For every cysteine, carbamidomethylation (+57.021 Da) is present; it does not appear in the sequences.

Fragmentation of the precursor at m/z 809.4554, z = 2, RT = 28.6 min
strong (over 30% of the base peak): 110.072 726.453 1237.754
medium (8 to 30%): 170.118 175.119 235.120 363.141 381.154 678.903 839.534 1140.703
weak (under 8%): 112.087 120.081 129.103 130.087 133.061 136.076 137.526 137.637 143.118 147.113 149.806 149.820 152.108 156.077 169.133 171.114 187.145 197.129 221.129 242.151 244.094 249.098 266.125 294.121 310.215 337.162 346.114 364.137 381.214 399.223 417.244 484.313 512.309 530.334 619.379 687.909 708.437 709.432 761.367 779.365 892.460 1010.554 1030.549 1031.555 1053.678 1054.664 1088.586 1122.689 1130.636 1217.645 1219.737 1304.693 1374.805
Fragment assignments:
- 1237.754: y10
- 110.072: imm H
- 726.453: y6
- 381.154: b3
- 363.141: b3-H2O
- 1140.703: y9
- 175.119: y1
- 235.120: int HP
- 678.903: y11-H2O++
- 839.534: y7
- 399.223: int PSK(hib)
- 512.309: y4-H2O
- 381.214: int PSK(hib)-H2O
- 1053.678: y8
- 892.460: b7
- 709.432: y6-NH3
- 619.379: y10++
- 687.909: y11++
- 779.365: b6
- 1219.737: y10-H2O
- 310.215: int IPV
- 417.244: y3
- 244.094: b2
- 1122.689: y9-H2O
- 197.129: int PV
- 530.334: y4
- 1374.805: y11
- 266.125: int QH
- 761.367: b6-H2O
- 112.087: imm R-NH3
- 1088.586: b9
- 708.437: y6-H2O
- 169.133: int PV-CO
Peptide: DQHPSK(hib)IPVIIER [90%]
Mods: hydroxyisobutyrylation on K6 | Explained intensity: 79% | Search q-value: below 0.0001 | Order not fixed by the main ion series: D1-Q2, P8-V9, I11-E12

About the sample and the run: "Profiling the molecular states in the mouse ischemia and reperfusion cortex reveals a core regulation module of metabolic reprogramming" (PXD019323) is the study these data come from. Sample source (organism): Mus musculus. Enzyme used for proteolysis: trypsin. Run on Q Exactive Plus, fragmented with HCD.